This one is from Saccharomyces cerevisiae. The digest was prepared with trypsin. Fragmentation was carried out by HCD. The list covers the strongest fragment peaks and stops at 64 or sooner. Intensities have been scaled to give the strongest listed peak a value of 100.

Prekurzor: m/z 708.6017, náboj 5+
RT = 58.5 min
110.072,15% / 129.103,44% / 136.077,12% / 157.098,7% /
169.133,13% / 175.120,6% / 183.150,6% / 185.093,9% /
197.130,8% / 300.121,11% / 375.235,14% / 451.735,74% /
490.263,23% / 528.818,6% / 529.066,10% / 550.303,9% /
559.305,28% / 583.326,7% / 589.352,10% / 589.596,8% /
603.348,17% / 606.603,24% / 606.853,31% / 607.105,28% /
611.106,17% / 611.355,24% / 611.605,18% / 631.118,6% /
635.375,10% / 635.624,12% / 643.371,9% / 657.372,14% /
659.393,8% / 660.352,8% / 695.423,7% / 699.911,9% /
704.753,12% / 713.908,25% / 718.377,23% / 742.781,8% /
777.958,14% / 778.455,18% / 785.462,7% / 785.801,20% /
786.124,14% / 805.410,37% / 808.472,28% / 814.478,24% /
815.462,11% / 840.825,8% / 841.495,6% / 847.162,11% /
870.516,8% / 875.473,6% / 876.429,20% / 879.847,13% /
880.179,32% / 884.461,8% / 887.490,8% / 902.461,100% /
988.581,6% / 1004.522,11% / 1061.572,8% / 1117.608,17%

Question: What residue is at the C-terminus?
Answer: It is arginine (R).

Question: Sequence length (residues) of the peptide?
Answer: 31 residues.

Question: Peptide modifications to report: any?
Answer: No modification to report.

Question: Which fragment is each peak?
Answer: [(110.072, "Imm-H"), (157.098, "SP-CO internal"), (169.133, "PV-CO internal"), (175.120, "y1"), (185.093, "SP internal"), (197.130, "PV internal"), (300.121, "PSD internal"), (375.235, "y3"), (451.735, "y8++"), (490.263, "y4"), (550.303, "b9-H2O++"), (559.305, "b9++"), (603.348, "y5"), (657.372, "b11++"), (660.352, "b5"), (704.753, "b18+++"), (713.908, "b12++"), (718.377, "y6"), (777.958, "b13++"), (778.455, "b13++ isotope"), (785.462, "b20+++"), (785.801, "b20+++ isotope"), (805.410, "y7"), (814.478, "b21+++"), (876.429, "b7"), (879.847, "b23+++"), (880.179, "b23+++ isotope"), (884.461, "y8-H2O"), (902.461, "y8"), (1004.522, "b8"), (1117.608, "b9")]

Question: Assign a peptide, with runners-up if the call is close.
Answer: RQFVESEKLPVIKPLPLHLESPVPSDIDISR
Posterior probability: 99%

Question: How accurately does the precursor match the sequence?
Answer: The error is +4.6 ppm, given a calculated m/z of 708.5985.

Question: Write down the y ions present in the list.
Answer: y1, y3, y4, y5, y6, y7 and y8.

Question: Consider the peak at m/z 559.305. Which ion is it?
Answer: m/z 559.305 is assigned as b9++, that is, the first 9 residues (RQFVESEKL), charge 2+.